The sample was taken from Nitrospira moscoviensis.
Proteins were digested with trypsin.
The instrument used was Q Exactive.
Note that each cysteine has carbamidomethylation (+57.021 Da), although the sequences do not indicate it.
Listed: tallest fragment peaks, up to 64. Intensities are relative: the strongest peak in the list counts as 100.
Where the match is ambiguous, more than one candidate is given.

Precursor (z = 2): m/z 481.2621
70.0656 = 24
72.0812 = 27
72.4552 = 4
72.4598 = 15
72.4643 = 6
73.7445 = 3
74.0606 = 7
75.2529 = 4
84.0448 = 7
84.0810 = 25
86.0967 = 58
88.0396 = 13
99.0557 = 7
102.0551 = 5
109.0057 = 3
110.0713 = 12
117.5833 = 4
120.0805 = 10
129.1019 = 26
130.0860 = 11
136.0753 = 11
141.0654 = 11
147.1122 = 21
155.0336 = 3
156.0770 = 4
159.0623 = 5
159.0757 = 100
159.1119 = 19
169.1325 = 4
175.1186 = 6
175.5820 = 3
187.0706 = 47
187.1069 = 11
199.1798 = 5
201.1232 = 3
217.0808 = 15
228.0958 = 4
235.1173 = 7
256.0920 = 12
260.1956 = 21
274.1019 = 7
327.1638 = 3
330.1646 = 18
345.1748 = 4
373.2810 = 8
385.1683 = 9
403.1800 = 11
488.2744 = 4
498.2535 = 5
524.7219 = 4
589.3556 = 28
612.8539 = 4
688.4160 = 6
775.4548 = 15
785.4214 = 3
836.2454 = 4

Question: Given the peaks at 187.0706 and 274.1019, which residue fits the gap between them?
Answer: The gap is 87.0313, which matches serine (S), residue mass 87.0320.

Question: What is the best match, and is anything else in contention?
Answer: DASVSEILK
Estimated probability: 0.99

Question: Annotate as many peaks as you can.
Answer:
| m/z | ion |
|---|---|
| 72.0812 | imm. V |
| 84.0448 | imm. E-H2O |
| 84.0810 | imm. K-NH3 |
| 86.0967 | imm. L/I |
| 88.0396 | a1 |
| 102.0551 | imm. E |
| 129.1019 | y1-H2O |
| 130.0860 | y1-NH3 |
| 147.1122 | y1 |
| 159.0757 | a2 |
| 159.1119 | SV-CO internal |
| 187.0706 | b2 |
| 187.1069 | SV internal |
| 217.0808 | SE internal |
| 256.0920 | b3-H2O |
| 260.1956 | y2 |
| 274.1019 | b3 |
| 330.1646 | SEI internal |
| 345.1748 | ASVS internal |
| 373.2810 | y3 |
| 403.1800 | SVSE internal |
| 589.3556 | y5 |
| 688.4160 | y6 |
| 775.4548 | y7 |

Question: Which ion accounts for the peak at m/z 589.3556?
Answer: The peak at m/z 589.3556 is the ion y5, which here means the last 5 residues (SEILK), charge 1+.

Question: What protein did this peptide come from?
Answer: DUF2442 domain-containing protein (NITMOv2_0828, A0A0K2G8H6), residues 44 to 52.